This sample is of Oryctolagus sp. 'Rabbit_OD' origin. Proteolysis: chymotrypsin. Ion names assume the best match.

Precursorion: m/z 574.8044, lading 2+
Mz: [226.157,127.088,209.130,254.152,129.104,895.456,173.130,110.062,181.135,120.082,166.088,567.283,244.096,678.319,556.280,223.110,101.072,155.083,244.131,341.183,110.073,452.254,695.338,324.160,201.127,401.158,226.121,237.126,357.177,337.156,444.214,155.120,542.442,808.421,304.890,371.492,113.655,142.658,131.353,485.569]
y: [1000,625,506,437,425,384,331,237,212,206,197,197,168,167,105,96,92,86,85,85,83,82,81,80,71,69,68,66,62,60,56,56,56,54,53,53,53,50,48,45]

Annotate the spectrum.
[(101.072, "immonium Q"), (120.082, "immonium F"), (127.088, "a1"), (155.083, "b1"), (166.088, "y1"), (173.130, "internal SL-CO"), (201.127, "internal SL"), (223.110, "y2"), (226.157, "a2"), (237.126, "b2-NH3"), (244.096, "internal QD"), (244.131, "internal DK"), (254.152, "b2"), (324.160, "y3"), (341.183, "b3"), (357.177, "internal LQD"), (444.214, "internal SLQD"), (452.254, "y4"), (567.283, "y5"), (678.319, "y6-NH3"), (695.338, "y6"), (808.421, "y7"), (895.456, "y8")]

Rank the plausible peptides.
[+26.0157]-QVSLQDKTGF (85%)